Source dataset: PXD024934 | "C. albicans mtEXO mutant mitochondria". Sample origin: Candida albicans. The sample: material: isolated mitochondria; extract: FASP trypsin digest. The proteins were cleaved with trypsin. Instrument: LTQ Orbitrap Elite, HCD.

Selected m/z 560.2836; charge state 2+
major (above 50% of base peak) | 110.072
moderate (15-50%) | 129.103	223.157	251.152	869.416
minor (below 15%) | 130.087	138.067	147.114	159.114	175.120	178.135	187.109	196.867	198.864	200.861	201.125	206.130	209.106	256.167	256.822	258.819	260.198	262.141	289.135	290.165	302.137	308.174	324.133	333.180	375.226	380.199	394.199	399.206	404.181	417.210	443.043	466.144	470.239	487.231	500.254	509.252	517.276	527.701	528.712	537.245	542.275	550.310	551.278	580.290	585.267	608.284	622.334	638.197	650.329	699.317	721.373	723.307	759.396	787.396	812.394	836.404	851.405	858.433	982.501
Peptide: HLGLNDHADK
Conf.: 0.99
Precursor mass error: +5.2 ppm | Backbone bonds with an ion: 9 of 9 | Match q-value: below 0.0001 | Protein's organism: Candida albicans | Neutral mass: 1118.553 Da | Order not fixed by the main ion series: none
Fragment ions: 110.072: imm(H); 223.157: a2; 251.152: b2; 869.416: y8; 129.103: y1-H2O; 147.114: y1; 470.239: y4; 982.501: y9; 650.329: b6; 262.141: y2; 130.087: y1-NH3; 394.199: b7 2+; 333.180: y3; 551.278: parent-H2O 2+; 487.231: b9 2+; 851.405: y8-H2O; 209.106: int HA; 290.165: b3-H2O; 324.133: int DHA; 858.433: b8; 699.317: y6; 787.396: b7; 585.267: y5; 812.394: y7; 759.396: a7; 308.174: b3; 622.334: a6